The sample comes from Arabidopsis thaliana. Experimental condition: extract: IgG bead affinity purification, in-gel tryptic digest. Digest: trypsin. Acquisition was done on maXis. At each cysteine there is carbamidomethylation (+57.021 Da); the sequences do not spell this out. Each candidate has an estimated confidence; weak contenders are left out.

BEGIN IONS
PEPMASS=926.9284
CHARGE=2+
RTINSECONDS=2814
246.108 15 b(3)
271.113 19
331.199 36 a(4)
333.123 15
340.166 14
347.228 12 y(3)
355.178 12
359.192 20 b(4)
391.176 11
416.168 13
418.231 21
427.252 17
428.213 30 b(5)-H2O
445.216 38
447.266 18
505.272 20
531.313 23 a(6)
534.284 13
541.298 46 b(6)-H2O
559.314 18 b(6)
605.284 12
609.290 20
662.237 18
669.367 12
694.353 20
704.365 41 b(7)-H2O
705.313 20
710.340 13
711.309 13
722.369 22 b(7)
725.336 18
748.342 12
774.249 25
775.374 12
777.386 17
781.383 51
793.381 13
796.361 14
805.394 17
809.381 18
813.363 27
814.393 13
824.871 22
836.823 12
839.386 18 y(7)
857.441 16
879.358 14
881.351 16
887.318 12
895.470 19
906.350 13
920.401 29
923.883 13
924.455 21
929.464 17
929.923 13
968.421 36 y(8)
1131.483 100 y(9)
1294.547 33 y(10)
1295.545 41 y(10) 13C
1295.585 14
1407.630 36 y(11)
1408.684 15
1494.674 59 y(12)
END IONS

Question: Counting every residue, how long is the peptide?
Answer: Number of residues: 16.

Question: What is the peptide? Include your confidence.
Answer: STGISLYYEM(ox)TDESLK [0.99]

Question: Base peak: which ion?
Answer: The ion at m/z 1131.483 is y(9), corresponding to the last 9 residues (YEMTDESLK), charge 1+.

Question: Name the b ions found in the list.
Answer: b3, b4, b6 and b7.

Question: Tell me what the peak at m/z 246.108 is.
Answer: m/z 246.108: b(3), the first 3 residues (STG), charge 1+.